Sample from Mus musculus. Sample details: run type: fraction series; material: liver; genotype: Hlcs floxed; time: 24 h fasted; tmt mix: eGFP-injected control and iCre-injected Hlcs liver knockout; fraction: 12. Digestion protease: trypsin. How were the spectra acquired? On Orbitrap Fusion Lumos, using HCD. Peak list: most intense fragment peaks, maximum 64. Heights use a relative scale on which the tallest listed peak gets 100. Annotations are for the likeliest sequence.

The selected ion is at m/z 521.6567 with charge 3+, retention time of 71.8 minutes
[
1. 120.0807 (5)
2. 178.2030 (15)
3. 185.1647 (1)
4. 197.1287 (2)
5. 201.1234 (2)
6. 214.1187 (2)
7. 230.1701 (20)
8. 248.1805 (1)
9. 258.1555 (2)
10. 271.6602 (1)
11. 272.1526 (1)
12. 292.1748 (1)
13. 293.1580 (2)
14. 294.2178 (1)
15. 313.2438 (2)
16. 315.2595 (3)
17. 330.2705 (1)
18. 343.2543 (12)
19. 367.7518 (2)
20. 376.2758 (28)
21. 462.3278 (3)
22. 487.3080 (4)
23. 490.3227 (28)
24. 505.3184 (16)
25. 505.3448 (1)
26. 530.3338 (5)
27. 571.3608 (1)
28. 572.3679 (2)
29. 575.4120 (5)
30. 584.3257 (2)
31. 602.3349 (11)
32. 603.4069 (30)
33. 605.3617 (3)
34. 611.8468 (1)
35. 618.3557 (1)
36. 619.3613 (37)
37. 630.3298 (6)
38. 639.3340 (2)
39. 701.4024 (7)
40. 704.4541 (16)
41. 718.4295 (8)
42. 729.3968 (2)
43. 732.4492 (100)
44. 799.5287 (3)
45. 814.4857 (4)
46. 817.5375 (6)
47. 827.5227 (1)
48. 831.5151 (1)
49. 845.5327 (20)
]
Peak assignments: 120.08 (imm F); 214.12 (internal VN); 230.17 (tag ion); 315.26 (a1); 343.25 (b1); 376.28 (y1); 462.33 (a2); 487.31 (y2-18); 490.32 (b2); 505.32 (y2); 575.41 (a3); 602.33 (y3-17); 603.41 (b3); 619.36 (y3); 701.40 (y4-17); 704.45 (a4); 718.43 (y4); 732.45 (b4); 814.49 (y5-17); 817.54 (a5); 827.52 (b5-18); 831.52 (y5); 845.53 (b5)
Best candidate: [TMT6plex]-LFLEIVNEK[TMT6plex], probability 99%
Mods: a TMT 6/10/11-plex tag on the N-terminus and a TMT 6/10/11-plex tag on K9 | Elemental formula: C68[13C]8H125N13[15N]2O19 | Explained intensity: 86% | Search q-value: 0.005 | From protein: Monoacylglycerol lipase ABHD6 (Abhd6, Q8R2Y0) | Position in protein: 246-254 | Species: Mus musculus | Neutral mass: 1561.948 Da | Stretches of unproven order: none